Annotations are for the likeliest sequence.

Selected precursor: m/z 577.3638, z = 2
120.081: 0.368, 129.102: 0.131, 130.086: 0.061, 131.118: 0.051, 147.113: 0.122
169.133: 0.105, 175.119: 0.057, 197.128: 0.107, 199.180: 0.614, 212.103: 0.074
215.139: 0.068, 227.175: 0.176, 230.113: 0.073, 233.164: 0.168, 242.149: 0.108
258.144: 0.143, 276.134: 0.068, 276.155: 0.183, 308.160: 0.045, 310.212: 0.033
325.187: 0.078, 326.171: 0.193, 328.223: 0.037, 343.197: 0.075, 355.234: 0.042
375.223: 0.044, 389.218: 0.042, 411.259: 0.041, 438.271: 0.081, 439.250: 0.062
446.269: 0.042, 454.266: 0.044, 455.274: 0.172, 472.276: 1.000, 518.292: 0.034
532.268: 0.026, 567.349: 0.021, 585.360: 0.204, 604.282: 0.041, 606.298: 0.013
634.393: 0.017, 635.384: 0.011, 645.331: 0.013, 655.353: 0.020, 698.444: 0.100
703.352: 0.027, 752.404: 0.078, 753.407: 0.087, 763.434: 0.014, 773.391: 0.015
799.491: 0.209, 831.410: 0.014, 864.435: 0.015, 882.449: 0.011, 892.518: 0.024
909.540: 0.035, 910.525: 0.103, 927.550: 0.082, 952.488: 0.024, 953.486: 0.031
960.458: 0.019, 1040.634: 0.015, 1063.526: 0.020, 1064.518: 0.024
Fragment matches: 147.113 -> y1 +K, 276.155 -> y2 +E, 375.223 -> y3 +V, 472.276 -> y4 +P, 585.360 -> y5 +L, 698.444 -> y6 +L, 799.491 -> y7 +T, 927.550 -> y8 +Q, 1040.634 -> y9 +L, 227.175 -> b2 +LL, 355.234 -> b3 +Q, 129.102 -> y1-18, 130.086 -> y1-17, 258.144 -> y2-18, 454.266 -> y4-18, 567.349 -> y5-18, 909.540 -> y8-18, 910.525 -> y8-17, 455.274 -> y8-18^2, 438.271 -> b4-18, 439.250 -> b4-17, 199.180 -> a2, 169.133 -> internal PV-28, 197.128 -> internal PV, 212.103 -> internal QT-18, 215.139 -> internal TL, 230.113 -> internal QT, 242.149 -> internal LQ, 308.160 -> internal PVE-18, 310.212 -> internal LPV, 325.187 -> internal LQT-18, 326.171 -> internal PVE, 328.223 -> internal TLL, 343.197 -> internal LQT
Top hit: LLQTLLPVEK
Confidence: confident
Modifications: none; Taxon: Homo sapiens; Order not shown by the fragments: none
Looks chimeric with: LFQFLQAEPHNSLGK (3+), giving 389.218 -> b3, 518.292 -> y5, 655.353 -> y6, 752.404 -> y7, 952.488 -> y9

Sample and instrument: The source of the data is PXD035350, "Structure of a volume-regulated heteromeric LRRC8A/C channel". The study covers Homo sapiens and Mus musculus. For digestion, trypsin was used. The instrument in this experiment was Orbitrap Exploris 480.